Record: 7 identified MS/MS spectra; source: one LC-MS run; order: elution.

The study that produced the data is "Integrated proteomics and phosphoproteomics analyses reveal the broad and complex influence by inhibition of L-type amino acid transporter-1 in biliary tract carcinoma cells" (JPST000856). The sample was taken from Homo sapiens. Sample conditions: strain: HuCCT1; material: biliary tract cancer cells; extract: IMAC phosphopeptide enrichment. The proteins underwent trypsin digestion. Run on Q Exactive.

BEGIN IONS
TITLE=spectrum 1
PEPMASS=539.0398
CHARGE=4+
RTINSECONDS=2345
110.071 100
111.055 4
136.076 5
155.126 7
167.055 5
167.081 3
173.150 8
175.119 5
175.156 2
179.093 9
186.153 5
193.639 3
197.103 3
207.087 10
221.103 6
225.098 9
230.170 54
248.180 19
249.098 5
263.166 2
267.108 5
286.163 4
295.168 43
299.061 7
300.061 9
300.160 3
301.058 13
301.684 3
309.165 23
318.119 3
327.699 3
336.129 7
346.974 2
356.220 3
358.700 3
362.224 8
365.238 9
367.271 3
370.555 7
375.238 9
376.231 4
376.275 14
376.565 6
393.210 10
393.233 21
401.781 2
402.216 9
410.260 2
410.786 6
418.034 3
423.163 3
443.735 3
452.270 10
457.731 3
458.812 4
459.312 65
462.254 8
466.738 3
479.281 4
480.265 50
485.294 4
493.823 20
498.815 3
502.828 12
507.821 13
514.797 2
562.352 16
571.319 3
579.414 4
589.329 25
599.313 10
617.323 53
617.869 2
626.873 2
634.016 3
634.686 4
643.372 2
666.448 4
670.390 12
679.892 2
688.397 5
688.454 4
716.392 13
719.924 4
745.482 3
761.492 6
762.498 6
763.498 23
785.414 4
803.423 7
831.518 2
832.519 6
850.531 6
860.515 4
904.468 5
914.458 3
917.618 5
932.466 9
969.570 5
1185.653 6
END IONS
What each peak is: y1 = 376.275 | y2^2+ = 367.271 | y3^2+ = 410.786 | y4 = 917.618 | y4^2+ = 459.312 | b1 = 393.233 | b2 = 480.265 | b3 = 617.323 | b3^2+ = 309.165 | b4 = 716.392 | b4^2+ = 358.700 | b5 = 803.423 | b5^2+ = 402.216 | y3-H2O^2+ = 401.781 | y5-H3PO4^2+ = 493.823 | y6-H3PO4^2+ = 562.352 | b2-H2O = 462.254 | b3-H2O = 599.313 | b3-H2O^2+ = 300.160 | b5-H2O = 785.414 | b5-H2O^2+ = 393.210 | b6-NH3 = 914.458 | b6-NH3^2+ = 457.731 | a1 = 365.238 | a2 = 452.270 | a3 = 589.329 | a4 = 688.397 | internal SH-CO = 197.103 | internal SH-H2O = 207.087 | internal SH = 225.098 | Imm-H = 110.071 | Imm-Y = 136.076 | cleaved tag = 230.170
Potential peptides:
* [+229.1629]-YSHVSQHS[+79.9663]PSK[+229.1629]K[+229.1629] at M+1 (confidence 0.85)
* [+229.1629]-YSHVS[+79.9663]Q[+0.9840]HSPSK[+229.1629]K[+229.1629] (confidence 0.10)
Intensity explained: 59%
Bonds covered: 9 of 11

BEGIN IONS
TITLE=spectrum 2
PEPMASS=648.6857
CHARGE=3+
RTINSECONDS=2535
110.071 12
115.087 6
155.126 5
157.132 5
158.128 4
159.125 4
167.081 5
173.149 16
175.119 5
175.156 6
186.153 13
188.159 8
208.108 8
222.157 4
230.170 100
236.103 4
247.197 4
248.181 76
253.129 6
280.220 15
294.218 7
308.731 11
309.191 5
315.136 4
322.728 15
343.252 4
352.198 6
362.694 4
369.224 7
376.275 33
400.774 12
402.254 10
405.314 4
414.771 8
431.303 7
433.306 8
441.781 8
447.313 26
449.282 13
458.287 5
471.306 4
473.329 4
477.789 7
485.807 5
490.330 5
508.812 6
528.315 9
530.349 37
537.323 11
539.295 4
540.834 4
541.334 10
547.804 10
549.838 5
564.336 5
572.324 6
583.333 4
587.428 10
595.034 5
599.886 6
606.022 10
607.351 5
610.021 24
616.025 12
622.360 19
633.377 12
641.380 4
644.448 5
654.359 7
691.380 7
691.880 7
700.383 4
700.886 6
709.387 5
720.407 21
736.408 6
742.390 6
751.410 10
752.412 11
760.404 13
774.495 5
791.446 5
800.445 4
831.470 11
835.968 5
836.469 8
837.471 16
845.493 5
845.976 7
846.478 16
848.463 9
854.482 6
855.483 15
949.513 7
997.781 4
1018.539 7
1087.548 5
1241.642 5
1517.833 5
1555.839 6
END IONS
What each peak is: y1 = 376.275 | y2 = 447.313 | y4 = 633.377 | b1 = 587.428 | b1^2+ = 294.218 | b2 = 644.448 | b2^2+ = 322.728 | b4^2+ = 414.771 | b5^2+ = 458.287 | b6^2+ = 508.812 | b7^2+ = 537.323 | y9-H3PO4 = 1018.539 | b5-H2O^2+ = 449.282 | b7-H2O^2+ = 528.315 | b9-H3PO4^2+ = 607.351 | b11-H3PO4^2+ = 700.383 | prec-H3PO4^3+ = 616.025 | cleaved tag = 230.170 | b11-H3PO4^2+ iso1 = 700.886
Potential peptides:
* [+229.1629]-K[+229.1629]GPSSTGAS[+79.9663]GQ[+0.9840]AK[+229.1629] (confidence 0.90)
Error: +1.0 ppm
Intensity explained: 29%
Bonds covered: 9 of 12

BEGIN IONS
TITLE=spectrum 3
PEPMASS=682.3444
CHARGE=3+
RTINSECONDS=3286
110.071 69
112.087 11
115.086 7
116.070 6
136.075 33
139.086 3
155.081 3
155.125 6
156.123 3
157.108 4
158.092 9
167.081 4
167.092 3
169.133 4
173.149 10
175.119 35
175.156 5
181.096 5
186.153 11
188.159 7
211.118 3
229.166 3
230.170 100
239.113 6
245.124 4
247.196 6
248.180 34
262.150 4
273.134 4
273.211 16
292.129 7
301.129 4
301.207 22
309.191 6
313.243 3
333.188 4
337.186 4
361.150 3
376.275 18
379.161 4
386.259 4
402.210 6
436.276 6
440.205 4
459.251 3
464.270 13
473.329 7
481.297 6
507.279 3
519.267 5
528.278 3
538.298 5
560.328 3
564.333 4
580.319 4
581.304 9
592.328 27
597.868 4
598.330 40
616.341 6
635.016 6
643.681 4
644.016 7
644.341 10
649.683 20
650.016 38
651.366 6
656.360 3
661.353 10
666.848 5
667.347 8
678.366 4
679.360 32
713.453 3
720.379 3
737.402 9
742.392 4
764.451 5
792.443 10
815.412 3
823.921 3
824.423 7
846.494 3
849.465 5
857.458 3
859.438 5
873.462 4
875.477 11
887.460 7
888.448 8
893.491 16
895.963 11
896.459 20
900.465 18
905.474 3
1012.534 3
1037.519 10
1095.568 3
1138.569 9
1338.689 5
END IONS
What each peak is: y1 = 175.119 | y2 = 262.150 | y3 = 333.188 | b1 = 301.207 | b2 = 464.270 | b3 = 592.328 | b4 = 679.360 | b5 = 792.443 | b6 = 893.491 | y1-H2O = 157.108 | y1-NH3 = 158.092 | y2-NH3 = 245.124 | y4-H3PO4 = 402.210 | y6-H3PO4 = 598.330 | y8-H3PO4^2+ = 459.251 | y12-H3PO4^2+ = 678.366 | y13-H3PO4^2+ = 742.392 | y14-H3PO4^2+ = 823.921 | b4-H2O = 661.353 | b6-H2O = 875.477 | b7-H2O = 1012.534 | b9-NH3^2+ = 666.848 | a1 = 273.211 | a2 = 436.276 | a3 = 564.333 | a4 = 651.366 | a5 = 764.451 | prec-H3PO4^3+ = 649.683 | internal TH-CO = 211.118 | internal TH = 239.113 | internal HY-CO = 273.134 | internal YQ = 292.129 | internal HY = 301.129 | internal YQS-H2O = 361.150 | internal YQS = 379.161 | Imm-H = 110.071 | Imm-R-NH3 = 112.087 | Imm-Y = 136.075 | cleaved tag = 230.170 | prec-H3PO4^3+ iso1 = 650.016 | b9-NH3^2+ iso1 = 667.347
Potential peptides:
* [+229.1629]-AYQSITHYRPVS[+79.9663]ASR (confidence 0.99)
Error: +0.9 ppm
Intensity explained: 62%
Bonds covered: 9 of 14

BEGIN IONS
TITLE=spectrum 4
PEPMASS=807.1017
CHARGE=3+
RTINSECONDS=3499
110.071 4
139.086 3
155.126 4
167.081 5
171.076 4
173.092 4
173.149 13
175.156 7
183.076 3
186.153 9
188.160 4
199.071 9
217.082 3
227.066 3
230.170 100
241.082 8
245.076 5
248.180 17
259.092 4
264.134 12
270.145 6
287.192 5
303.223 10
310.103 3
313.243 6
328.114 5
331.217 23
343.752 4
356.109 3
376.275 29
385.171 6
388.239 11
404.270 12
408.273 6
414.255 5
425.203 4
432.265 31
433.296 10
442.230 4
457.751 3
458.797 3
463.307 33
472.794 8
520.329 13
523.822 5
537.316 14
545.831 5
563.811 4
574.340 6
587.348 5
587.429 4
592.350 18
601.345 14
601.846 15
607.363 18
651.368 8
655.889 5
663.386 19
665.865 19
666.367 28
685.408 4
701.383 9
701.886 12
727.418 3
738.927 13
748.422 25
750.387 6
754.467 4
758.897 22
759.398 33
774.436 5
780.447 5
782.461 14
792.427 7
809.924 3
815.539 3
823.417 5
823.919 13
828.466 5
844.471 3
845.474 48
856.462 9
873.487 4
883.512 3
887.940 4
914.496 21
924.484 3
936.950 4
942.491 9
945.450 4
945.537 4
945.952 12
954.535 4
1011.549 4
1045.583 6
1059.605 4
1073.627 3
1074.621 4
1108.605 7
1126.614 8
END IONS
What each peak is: y1 = 376.275 | y2 = 433.296 | y3 = 520.329 | y4 = 651.368 | y5 = 748.422 | y6 = 845.474 | b1 = 331.217 | b2 = 432.265 | b5 = 727.418 | y7-H3PO4 = 914.496 | y7-H3PO4^2+ = 457.751 | y8-H3PO4 = 1011.549 | y9-H3PO4 = 1108.605 | b2-H2O = 414.255 | a1 = 303.223 | a2 = 404.270 | cleaved tag = 230.170
Potential peptides:
* [+229.1629]-TTPPTQK[+229.1629]PPS[+79.9663]PPMSGK[+229.1629] at M+1 (confidence 0.85)
* [+229.1629]-TTPPT[+79.9663]Q[+0.9840]K[+229.1629]PPSPPMSGK[+229.1629] (confidence 0.05)
Intensity explained: 35%
Bonds covered: 9 of 15

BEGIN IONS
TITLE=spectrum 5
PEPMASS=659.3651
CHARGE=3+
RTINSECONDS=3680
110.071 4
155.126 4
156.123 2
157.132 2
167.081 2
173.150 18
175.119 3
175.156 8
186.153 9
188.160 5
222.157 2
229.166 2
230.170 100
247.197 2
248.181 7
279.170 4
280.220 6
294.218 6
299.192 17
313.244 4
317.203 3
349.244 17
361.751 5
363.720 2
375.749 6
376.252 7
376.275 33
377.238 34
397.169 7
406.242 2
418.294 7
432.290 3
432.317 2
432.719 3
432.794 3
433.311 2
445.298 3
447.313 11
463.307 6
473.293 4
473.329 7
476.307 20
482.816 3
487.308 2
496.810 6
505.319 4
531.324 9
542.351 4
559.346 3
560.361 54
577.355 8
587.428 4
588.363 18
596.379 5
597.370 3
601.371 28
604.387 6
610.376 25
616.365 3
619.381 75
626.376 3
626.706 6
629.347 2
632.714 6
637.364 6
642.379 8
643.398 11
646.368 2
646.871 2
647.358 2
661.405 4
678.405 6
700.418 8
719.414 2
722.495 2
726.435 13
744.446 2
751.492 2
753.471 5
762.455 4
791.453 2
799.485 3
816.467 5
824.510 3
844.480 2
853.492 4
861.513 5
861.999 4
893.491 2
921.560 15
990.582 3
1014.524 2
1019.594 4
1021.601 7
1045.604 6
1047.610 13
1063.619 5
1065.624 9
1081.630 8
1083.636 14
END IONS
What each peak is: y1 = 376.275 | y2 = 505.319 | y3 = 604.387 | y4 = 719.414 | y5 = 816.467 | b1 = 587.428 | b1^2+ = 294.218 | b2^2+ = 375.749 | b3^2+ = 432.290 | b4^2+ = 496.810 | y2-H2O = 487.308 | y7-H3PO4 = 1014.524 | b5-H3PO4^2+ = 531.324 | b7-H3PO4^2+ = 637.364 | a2 = 722.495 | prec-H3PO4^3+ = 626.376 | cleaved tag = 230.170 | b2^2+ iso1 = 376.252 | b3^2+ iso1 = 432.794 | prec-H3PO4^3+ iso1 = 626.706
Potential peptides:
* [+229.1629]-K[+229.1629]YIES[+79.9663]PDVEK[+229.1629] at M+1 (confidence 0.90)
Intensity explained: 25%
Bonds covered: 9 of 9

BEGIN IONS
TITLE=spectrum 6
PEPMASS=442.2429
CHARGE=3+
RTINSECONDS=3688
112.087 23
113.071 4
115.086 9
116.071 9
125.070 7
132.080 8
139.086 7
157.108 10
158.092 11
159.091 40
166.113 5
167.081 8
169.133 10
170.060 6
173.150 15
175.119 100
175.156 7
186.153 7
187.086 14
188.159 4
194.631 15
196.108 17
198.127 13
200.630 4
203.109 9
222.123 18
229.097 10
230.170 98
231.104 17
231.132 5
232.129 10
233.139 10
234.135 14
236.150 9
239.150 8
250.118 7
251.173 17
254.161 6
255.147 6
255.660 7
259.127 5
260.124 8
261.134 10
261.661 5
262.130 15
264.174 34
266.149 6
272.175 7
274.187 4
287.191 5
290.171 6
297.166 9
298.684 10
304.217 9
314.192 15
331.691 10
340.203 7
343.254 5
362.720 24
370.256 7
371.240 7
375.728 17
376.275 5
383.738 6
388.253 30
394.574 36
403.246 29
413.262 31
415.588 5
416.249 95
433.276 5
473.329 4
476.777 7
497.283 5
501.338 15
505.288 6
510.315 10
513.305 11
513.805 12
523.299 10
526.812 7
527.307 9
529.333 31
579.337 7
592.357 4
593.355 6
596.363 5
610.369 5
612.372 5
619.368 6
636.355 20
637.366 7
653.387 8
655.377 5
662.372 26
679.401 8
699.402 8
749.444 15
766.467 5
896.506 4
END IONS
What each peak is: y1 = 175.119 | y2^2+ = 166.113 | y4^2+ = 264.174 | b1 = 416.249 | b2 = 529.333 | y1-H2O = 157.108 | y1-NH3 = 158.092 | y2-NH3 = 314.192 | y3-NH3 = 413.262 | y4-NH3 = 510.315 | y4-NH3^2+ = 255.660 | y5-H3PO4 = 596.363 | y5-H3PO4^2+ = 298.684 | b3-H2O = 612.372 | b4-H3PO4 = 699.402 | a1 = 388.253 | a2 = 501.338 | Imm-R-NH3 = 112.087 | Imm-W = 159.091 | cleaved tag = 230.170
Potential peptides:
* [+229.1629]-WLTS[+79.9663]PVRR at M+1 (confidence 0.90)
Intensity explained: 43%
Bonds covered: 5 of 7

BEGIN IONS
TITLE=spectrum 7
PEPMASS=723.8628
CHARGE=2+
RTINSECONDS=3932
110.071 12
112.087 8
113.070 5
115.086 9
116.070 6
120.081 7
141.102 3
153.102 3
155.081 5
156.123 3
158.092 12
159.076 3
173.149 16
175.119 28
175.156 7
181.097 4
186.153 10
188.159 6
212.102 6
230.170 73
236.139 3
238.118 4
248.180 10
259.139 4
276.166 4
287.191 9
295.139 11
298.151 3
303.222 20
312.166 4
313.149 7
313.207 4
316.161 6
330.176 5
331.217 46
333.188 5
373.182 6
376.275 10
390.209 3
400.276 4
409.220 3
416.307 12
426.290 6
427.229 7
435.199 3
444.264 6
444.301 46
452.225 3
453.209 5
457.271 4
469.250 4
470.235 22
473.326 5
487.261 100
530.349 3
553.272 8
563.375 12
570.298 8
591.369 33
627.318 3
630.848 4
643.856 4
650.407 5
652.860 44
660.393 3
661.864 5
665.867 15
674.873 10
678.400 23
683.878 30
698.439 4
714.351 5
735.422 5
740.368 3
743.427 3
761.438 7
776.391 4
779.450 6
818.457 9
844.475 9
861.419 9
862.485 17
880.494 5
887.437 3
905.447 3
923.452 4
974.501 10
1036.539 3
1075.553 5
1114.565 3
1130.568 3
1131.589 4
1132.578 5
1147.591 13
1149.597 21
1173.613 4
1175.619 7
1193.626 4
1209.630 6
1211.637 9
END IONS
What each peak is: y1 = 175.119 | y2 = 276.166 | y3 = 333.188 | y4 = 390.209 | y5 = 487.261 | b1 = 331.217 | b2 = 444.301 | b3 = 591.369 | b4 = 678.400 | b5 = 779.450 | y1-NH3 = 158.092 | y2-NH3 = 259.139 | y3-NH3 = 316.161 | y4-NH3 = 373.182 | y5-H2O = 469.250 | y5-NH3 = 470.235 | y6-H3PO4 = 570.298 | y9-H3PO4 = 905.447 | b2-H2O = 426.290 | b4-H2O = 660.393 | b5-H2O = 761.438 | b6-H3PO4 = 862.485 | a1 = 303.222 | a2 = 416.307 | a3 = 563.375 | a4 = 650.407 | prec-H3PO4^2+ = 674.873 | internal PG = 155.081 | internal GT = 159.076 | internal PGG = 212.102 | internal PGGT = 313.149 | Imm-R-NH3 = 112.087 | Imm-F = 120.081 | cleaved tag = 230.170
Potential peptides:
* [+229.1629]-TLFSTT[+79.9663]PGGTR (confidence 0.99)
Error: -0.6 ppm
Intensity explained: 54%
Bonds covered: 10 of 10